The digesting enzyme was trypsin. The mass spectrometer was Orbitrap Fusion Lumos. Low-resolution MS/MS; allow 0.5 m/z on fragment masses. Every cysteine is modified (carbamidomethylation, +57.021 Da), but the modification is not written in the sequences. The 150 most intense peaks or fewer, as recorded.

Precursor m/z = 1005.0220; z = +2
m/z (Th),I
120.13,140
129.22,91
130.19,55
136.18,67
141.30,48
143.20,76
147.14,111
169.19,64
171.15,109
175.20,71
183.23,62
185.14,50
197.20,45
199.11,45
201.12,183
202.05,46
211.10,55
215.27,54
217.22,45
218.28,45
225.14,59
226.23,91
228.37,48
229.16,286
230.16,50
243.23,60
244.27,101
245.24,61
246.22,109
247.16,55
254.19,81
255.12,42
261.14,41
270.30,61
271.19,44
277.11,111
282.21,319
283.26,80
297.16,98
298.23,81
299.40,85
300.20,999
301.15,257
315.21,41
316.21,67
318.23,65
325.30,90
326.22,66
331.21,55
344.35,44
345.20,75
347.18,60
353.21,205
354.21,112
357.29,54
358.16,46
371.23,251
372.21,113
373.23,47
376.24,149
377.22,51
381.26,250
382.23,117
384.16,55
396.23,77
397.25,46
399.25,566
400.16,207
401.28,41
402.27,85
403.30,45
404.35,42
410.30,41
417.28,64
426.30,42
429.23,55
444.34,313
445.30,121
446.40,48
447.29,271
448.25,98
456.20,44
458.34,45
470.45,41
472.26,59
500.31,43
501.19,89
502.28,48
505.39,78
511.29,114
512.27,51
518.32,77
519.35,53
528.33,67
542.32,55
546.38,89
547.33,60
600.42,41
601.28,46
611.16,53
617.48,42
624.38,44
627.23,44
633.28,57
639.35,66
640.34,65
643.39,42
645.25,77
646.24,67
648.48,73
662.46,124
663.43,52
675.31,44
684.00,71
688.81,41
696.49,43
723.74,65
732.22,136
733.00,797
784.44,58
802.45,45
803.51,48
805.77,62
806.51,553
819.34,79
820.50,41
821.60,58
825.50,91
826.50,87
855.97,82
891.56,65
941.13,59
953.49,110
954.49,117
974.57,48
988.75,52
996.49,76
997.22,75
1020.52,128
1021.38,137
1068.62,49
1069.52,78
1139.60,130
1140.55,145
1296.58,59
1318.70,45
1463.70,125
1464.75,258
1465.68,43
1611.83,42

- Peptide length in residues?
  Residue count: 18.

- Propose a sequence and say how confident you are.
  {"EVAVFPAGVADKYW[Dioxidation]PTVK": "90%"}

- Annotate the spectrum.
  Imm-F 120.13
y1-H2O 129.22
Imm-Y 136.18
y1 147.14
a2 201.12
b2-H2O 211.10
b2 229.16
y2 246.22
b3-H2O 282.21
b3 300.20
y3 347.18
a4 371.23
b4-H2O 381.26
b4 399.25
b4 13C 400.16
y4-H2O 426.30
y4 444.34
y4 13C 445.30
a5 518.32
b5-H2O 528.33
b5 546.38
b6 643.39
y5 662.46
y5 13C 663.43
b7-H2O 696.49
y6 825.50
y7 953.49
y8 1068.62
y9 1139.60
y13 1463.70

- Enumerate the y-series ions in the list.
  y1, y2, y3, y4, y5, y6, y7, y8, y9 and y13.

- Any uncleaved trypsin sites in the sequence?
  1: after K12.